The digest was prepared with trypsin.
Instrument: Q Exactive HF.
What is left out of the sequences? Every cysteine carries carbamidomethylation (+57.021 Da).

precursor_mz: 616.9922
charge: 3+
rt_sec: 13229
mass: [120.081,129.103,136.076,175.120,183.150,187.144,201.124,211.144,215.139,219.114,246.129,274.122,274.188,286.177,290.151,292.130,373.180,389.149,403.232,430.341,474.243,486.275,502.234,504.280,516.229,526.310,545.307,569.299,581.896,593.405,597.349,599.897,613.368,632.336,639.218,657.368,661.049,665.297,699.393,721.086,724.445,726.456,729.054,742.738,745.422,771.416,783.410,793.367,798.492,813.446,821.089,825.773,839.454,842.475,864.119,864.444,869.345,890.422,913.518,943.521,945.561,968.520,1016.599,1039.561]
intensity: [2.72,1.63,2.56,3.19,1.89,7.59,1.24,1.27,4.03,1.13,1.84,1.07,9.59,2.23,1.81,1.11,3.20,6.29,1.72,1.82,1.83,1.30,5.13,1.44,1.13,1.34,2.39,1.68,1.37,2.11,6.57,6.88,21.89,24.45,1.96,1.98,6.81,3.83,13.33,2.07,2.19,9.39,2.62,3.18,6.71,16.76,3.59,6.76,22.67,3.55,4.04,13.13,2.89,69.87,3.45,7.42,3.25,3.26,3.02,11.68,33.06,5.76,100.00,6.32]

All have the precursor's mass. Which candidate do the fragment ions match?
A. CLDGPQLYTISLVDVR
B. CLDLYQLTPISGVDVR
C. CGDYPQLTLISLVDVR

B fits best.

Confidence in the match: almost certain
Peaks accounted for: imm. Y = 136.08, y1+ = 175.12, a2+ = 246.13, b2+ = 274.12, y2+ = 274.19, b3+ = 389.15, b4+ = 502.23, y5+ = 545.31, y6+ = 632.34, b5+ = 665.30, y7+ = 745.42, y8+ = 842.48, y9+ = 943.52